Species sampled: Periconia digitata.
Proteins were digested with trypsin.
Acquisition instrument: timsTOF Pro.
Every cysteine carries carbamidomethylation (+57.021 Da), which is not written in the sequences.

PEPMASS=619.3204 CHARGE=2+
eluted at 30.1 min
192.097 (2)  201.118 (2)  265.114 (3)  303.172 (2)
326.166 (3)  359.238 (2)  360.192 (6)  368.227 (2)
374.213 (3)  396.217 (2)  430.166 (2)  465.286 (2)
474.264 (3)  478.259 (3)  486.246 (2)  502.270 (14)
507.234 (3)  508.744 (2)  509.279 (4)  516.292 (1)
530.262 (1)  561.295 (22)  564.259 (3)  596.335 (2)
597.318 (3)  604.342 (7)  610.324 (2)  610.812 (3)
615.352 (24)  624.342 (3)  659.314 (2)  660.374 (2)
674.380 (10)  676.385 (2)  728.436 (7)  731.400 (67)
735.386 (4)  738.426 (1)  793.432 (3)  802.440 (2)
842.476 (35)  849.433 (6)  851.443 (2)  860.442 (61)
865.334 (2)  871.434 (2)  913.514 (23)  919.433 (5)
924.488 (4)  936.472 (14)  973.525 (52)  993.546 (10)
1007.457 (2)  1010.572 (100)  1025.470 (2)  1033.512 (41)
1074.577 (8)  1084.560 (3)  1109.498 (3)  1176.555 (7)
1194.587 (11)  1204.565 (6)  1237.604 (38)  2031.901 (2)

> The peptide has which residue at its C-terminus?
Arginine, written R.

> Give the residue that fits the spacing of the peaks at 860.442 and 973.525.
The peaks are 113.083 apart, matching leucine or isoleucine (L/I) with residue mass 113.084.

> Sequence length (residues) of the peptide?
11 residues.

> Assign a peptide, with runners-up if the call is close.
1) YTIEGISDLAR (prob. 99%)

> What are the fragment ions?
731.400: y7; 860.442: y8; 973.525: y9; 561.295: y5; 674.380: y6; 1074.577: y10; 360.192: b3-H2O; 478.259: y9-H2O²⁺; 265.114: b2; 564.259: b5; 474.264: y4; 610.812: precursor-NH3²⁺; 359.238: y3

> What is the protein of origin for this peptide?
Uncharacterized protein (PDIGIT_LOCUS2445, A0A9W4U3W4), residues 223 to 233.